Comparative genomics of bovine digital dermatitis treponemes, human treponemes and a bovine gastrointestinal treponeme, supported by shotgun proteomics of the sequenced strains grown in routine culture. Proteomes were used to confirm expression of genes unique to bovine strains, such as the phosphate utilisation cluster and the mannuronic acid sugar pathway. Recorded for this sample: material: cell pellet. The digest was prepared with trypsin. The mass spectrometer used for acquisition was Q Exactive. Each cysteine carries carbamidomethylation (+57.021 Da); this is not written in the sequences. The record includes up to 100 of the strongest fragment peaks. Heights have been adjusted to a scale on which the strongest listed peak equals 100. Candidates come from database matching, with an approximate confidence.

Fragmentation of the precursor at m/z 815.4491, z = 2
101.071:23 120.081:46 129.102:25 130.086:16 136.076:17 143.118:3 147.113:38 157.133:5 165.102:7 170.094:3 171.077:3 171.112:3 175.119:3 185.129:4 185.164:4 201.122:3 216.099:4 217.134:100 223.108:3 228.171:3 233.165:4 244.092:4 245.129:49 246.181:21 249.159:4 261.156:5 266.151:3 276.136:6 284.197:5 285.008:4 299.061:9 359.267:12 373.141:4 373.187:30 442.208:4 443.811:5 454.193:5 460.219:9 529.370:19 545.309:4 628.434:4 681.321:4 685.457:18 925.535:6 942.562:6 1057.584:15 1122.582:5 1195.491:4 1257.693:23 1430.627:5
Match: PFQSLDQEGVGLLVK 0.99
Modifications: none
Molecular formula: C74H120N18O23
Calculated monoisotopic mass: 1628.8774 Da
Error: +3.8 ppm
Explained intensity: 81%
Bonds covered: 11 of 14
From protein: Pyruvate, phosphate dikinase (ppdK, A0A0B7GVS2)
Residues: 819-833
Measured neutral mass: 1628.884 Da
Peak identities:
a2: 217.13
b2: 245.13
F immonium: 120.08
y1: 147.11
b3: 373.19
y1-H2O: 129.10
Q immonium: 101.07
y12: 1257.69
y2: 246.18
y5: 529.37
y7: 685.46
y1-NH3: 130.09
y10: 1057.58
y3: 359.27
b4: 460.22
y9-NH3: 925.54
y9: 942.56
int FQ: 276.14
int GLL: 284.20
y6: 628.43
int DQ: 244.09
int QS: 216.10
b4-H2O: 442.21
int GL: 171.11
int GL-CO: 143.12
int SL: 201.12
y2-H2O: 228.17